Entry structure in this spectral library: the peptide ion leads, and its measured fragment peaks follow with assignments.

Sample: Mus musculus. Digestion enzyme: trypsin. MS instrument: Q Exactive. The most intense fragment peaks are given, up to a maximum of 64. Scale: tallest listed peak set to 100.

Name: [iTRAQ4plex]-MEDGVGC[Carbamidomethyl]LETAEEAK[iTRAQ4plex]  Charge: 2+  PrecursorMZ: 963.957
110.071 14
120.080 8
126.055 8
128.231 8
130.629 7
136.076 8
138.055 17
143.865 7
144.759 7
145.108 90 intact tag
152.075 8
158.092 14
159.091 11
161.871 8
164.443 8
165.310 10
175.119 42
226.119 17
228.183 14
248.154 20 a1
258.194 9
259.153 31
273.374 10
274.121 12
276.150 15 b1
291.215 100 y1
351.059 10
359.204 13
362.251 65 y2
377.196 14 a2
387.209 13
390.284 14
404.156 9
405.190 16 b2
438.145 11
440.223 17
457.252 15
463.217 12
491.295 27 y3
520.220 52 b3
536.773 11
544.283 12
577.240 56 b4
620.336 16 y4
648.313 14 a5
665.305 12
667.309 10
676.313 24 b5
691.374 18 y5
731.369 12
780.330 12
792.428 15 y6
934.510 14
955.064 21
1030.554 18
1031.558 21
1137.571 18
1146.576 22
1166.665 15
1251.604 16 y10
1260.594 13
1396.749 14
1607.925 12
1782.038 25
Confidence in the match: confident, 99%

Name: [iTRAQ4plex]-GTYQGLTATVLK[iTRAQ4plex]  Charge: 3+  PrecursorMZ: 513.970
110.071 9
120.081 11
136.076 9 Imm-Y
145.098 8 int(TA-CO)
145.108 31 intact tag
155.082 5 int(TA-H2O)
158.092 5
173.092 7 int(TA)
173.128 12 int(TV-CO)
175.119 19
197.128 5
201.123 5 int(TV)
216.182 7
230.198 5
244.178 17
254.150 11
255.145 12
256.129 12
258.193 7
274.154 5
291.215 81 y1
297.654 9
303.179 10 b2
325.691 8
326.168 11
345.224 13
357.262 9
383.216 7
385.227 8
386.252 5
402.296 6
404.299 100 y2
422.215 5
422.255 6
424.225 6
433.230 11
438.247 14 a3
445.746 9
466.242 24 b3
483.269 17
496.302 15
503.367 28 y3
566.306 7 a4
573.337 5
594.301 36 b4
604.416 30 y4
622.294 5
634.296 7 b5-NH3
649.319 5
651.323 90 b5
657.444 6 y5-H2O
670.388 80
675.453 12 y5
736.413 13 a6
758.490 5 y6-H2O
764.407 24 b6
769.364 15
776.501 10 y6
783.473 44
847.442 16 b7-H2O
865.453 5 b7
882.446 18
882.539 43
1019.529 8 b9-H2O
Confidence in the match: confident, 99%

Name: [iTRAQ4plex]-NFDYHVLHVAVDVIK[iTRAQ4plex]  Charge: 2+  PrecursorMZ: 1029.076
110.071 25 Imm-H
120.081 6 Imm-F
136.076 6 Imm-Y
138.055 5
145.108 17 intact tag
159.092 5
167.633 4
171.113 5 int(VA)
174.918 3
175.119 10
195.078 4
209.139 8 int(HV-CO)
211.145 5
228.051 6
228.186 4
231.156 5 a1
237.134 13 int(HV)
241.214 4
241.805 5
242.282 4
251.150 11 int(LH)
259.152 15 b1
286.141 9 int(AVD)
289.209 4
291.214 66 y1
301.130 8 int(YH)
307.863 5
332.209 6
350.219 18 int(HVL)
385.208 9 int(VAVD)
400.197 8 int(YHV)
404.300 28 y2
406.222 5 b2
416.156 5 int(DYH)
421.255 6 int(LHVA)
440.203 7
449.287 6 int(VLHV)
503.368 22 y3
520.246 6
520.323 7
521.248 100 b3
571.793 7
585.792 6 b8^2+
618.394 14 y4
621.335 8
635.349 9
656.316 20 a4
684.311 50 b4
717.466 7 y5
727.447 5
734.424 7
777.895 7 b12^2+
788.503 15 y6
793.375 28 a5
821.371 59 b5
887.570 13 y7
892.453 8
920.437 25 b6
1024.628 10 y8
1033.520 21 b7
1034.537 6
1138.708 5
1176.036 5
1353.279 5
Confidence in the match: confident, 99%

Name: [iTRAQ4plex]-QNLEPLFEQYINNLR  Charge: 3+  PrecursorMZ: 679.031
101.071 7 Imm-Q
102.055 8 Imm-E
110.071 20
120.081 99 Imm-F
129.066 6
136.076 51 Imm-Y
145.108 17 intact tag
158.092 7 y1-NH3
159.092 11
175.119 42 y1
179.048 19
183.149 14 int(PL-CO)
211.144 10 int(PL)
228.134 7 int(NL)
240.098 7 int(EQ-H2O)
249.124 10 int(FE-CO)
249.159 9
258.109 6 int(EQ)
260.103 10
273.168 12 b1
277.118 14 int(FE)
288.203 10 y2
291.215 25
323.171 8
329.124 10
357.119 52
363.699 7
375.129 8
387.211 18 b2
392.263 6
404.300 7
428.156 33
446.166 9
472.299 16 a3
475.197 10
475.243 11
500.295 40 b3
503.273 7
516.289 34 y4
572.250 44
601.345 10
606.286 13
628.338 6
629.331 100
629.380 12
703.350 18
726.389 17 b5
754.459 7
792.437 39 y6
811.479 8 a6
816.437 14
839.476 37 b6
887.472 8
903.469 15 y7-NH3
920.496 31 y7
937.491 8
999.520 11
1031.520 7 y8-H2O
1032.520 7 y8-NH3
1049.535 21 y8
1050.558 11
1113.562 12
1196.616 16 y9
1212.632 9
Confidence in the match: confident, 99%